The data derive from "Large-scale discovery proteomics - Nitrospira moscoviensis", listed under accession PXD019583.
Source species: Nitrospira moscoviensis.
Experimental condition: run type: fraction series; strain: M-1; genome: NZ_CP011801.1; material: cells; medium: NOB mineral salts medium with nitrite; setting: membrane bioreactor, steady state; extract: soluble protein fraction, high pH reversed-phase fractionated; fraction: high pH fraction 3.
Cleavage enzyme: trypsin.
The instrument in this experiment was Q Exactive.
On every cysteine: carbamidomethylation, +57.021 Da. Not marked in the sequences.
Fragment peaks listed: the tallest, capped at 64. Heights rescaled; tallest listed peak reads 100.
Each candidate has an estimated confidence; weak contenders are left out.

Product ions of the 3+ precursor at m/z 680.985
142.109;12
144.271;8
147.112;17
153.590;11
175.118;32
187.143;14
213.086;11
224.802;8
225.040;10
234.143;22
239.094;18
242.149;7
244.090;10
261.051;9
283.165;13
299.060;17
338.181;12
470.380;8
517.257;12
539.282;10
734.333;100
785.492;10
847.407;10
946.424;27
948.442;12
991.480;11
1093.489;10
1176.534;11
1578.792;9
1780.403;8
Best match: LYRGEDPDFTLGGADAESK
Confidence: 0.90
PTMs: none | Elemental formula: C88H133N23O33 | Cleavages seen: 6 of 18 | From protein: site-specific DNA-methyltransferase (adenine-specific) (NITMOv2_1459, A0A0K2GA90) | Protein positions: 431-449 | Organism: Nitrospira moscoviensis
Assigned peaks:
- 147.112: y(1)
- 213.086: internal-DP
- 234.143: y(2)
- 244.090: internal-GAD
- 734.333: b(6)
- 847.407: y(9)
- 946.424: b(8)
- 948.442: y(10)
- 1093.489: b(9)
- 1176.534: b(10)-H2O